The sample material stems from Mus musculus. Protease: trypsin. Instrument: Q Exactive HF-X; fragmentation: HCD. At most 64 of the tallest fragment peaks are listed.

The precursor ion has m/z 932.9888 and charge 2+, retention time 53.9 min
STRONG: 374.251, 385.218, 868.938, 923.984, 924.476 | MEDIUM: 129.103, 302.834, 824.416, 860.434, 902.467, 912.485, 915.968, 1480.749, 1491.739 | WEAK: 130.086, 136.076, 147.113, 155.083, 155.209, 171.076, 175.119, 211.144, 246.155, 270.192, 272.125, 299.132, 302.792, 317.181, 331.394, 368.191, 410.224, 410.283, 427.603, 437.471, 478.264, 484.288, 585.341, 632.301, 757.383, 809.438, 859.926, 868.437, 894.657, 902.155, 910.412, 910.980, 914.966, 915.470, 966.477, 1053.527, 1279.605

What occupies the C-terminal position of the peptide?
That is lysine (K).

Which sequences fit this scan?
RLDVTVQSFGWSDRAK (secure, 99%)

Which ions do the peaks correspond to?
mz,ion
924.476,precursor-NH3²⁺
923.984,precursor-H2O²⁺
385.218,b3
374.251,y3
1480.749,y13
1491.739,b13
824.416,b14²⁺
129.103,y1-H2O
860.434,b15²⁺ 13C
270.192,b2
859.926,b15²⁺
966.477,y8
585.341,b5
147.113,y1
484.288,b4
130.086,y1-NH3
368.191,b3-NH3
632.301,y11-NH3²⁺

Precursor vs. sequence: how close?
That is an error of +2.1 ppm, since the calculated m/z is 932.9868.